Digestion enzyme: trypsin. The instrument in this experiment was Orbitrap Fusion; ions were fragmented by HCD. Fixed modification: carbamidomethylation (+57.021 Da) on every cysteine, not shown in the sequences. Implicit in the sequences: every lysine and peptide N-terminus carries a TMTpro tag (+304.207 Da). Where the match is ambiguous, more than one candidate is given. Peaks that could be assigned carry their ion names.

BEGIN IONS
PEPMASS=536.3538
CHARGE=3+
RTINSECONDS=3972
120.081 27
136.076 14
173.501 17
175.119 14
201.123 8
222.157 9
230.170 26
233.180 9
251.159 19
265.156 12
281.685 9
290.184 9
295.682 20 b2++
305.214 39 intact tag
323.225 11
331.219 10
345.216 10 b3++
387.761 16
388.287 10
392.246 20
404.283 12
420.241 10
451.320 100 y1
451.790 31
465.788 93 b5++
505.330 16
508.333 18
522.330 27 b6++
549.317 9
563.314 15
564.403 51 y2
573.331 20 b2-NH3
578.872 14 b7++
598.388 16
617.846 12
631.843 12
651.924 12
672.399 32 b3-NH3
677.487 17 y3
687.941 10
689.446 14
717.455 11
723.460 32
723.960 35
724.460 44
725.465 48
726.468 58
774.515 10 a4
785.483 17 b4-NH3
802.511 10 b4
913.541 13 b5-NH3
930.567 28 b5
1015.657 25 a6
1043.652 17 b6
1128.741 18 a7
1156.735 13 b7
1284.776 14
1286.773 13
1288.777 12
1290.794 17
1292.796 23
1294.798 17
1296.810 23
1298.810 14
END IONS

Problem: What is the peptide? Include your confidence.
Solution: REVIQILK, 0.95

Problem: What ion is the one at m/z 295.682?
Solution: For m/z 295.682, the assignment is b2++: the first 2 residues (RE), charge 2+.

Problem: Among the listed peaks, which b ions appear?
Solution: b2, b3, b4, b5, b6 and b7.

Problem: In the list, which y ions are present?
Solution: y1, y2 and y3.